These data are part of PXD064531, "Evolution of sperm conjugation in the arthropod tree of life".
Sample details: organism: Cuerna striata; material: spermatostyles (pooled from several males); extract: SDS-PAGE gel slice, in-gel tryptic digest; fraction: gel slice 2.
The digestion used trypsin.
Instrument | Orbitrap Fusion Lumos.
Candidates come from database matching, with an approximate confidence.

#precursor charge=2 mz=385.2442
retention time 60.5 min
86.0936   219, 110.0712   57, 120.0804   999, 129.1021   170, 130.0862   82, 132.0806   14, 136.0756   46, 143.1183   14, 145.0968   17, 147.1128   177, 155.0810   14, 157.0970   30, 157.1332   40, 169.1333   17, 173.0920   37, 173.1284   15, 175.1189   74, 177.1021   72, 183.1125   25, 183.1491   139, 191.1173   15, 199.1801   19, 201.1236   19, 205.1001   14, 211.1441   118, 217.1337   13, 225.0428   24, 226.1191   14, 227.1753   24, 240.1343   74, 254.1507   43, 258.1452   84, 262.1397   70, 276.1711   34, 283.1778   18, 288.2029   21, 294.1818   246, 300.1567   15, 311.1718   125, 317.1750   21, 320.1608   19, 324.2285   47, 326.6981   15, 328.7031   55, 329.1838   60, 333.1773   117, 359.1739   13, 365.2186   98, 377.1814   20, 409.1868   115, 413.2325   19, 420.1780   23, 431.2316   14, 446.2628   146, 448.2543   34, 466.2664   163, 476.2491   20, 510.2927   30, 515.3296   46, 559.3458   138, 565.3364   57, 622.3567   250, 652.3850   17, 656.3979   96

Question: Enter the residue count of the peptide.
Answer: A total of 7 residues.

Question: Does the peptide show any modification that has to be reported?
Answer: No, nothing to report.

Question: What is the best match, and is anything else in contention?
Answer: IPLLADK
How sure: 0.99
Close rivals: -

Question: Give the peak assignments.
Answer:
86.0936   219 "?", 110.0712   57 "?", 120.0804   999 "?", 129.1021   170 "y1-H2O", 130.0862   82 "y1-NH3", 132.0806   14 "?", 136.0756   46 "?", 143.1183   14 "?", 145.0968   17 "?", 147.1128   177 "y1", 155.0810   14 "?", 157.0970   30 "?", 157.1332   40 "?", 169.1333   17 "?", 173.0920   37 "?", 173.1284   15 "?", 175.1189   74 "?", 177.1021   72 "?", 183.1125   25 "?", 183.1491   139 "a2", 191.1173   15 "?", 199.1801   19 "?", 201.1236   19 "?", 205.1001   14 "?", 211.1441   118 "b2", 217.1337   13 "?", 225.0428   24 "?", 226.1191   14 "?", 227.1753   24 "?", 240.1343   74 "?", 254.1507   43 "?", 258.1452   84 "?", 262.1397   70 "y2", 276.1711   34 "?", 283.1778   18 "?", 288.2029   21 "?", 294.1818   246 "?", 300.1567   15 "LAD internal", 311.1718   125 "?", 317.1750   21 "?", 320.1608   19 "?", 324.2285   47 "b3", 326.6981   15 "?", 328.7031   55 "y6++", 329.1838   60 "?", 333.1773   117 "y3", 359.1739   13 "?", 365.2186   98 "?", 377.1814   20 "?", 409.1868   115 "?", 413.2325   19 "?", 420.1780   23 "?", 431.2316   14 "?", 446.2628   146 "y4", 448.2543   34 "?", 466.2664   163 "?", 476.2491   20 "?", 510.2927   30 "PLLAD internal", 515.3296   46 "?", 559.3458   138 "y5", 565.3364   57 "?", 622.3567   250 "?", 652.3850   17 "?", 656.3979   96 "y6"

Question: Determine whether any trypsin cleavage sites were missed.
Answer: None present.

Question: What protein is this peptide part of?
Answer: thioredoxin-dependent peroxiredoxin (g.14274, A0A1B6FDG1, Cuerna arida), residues 151 to 157; it is shared, with other genes numbering 3.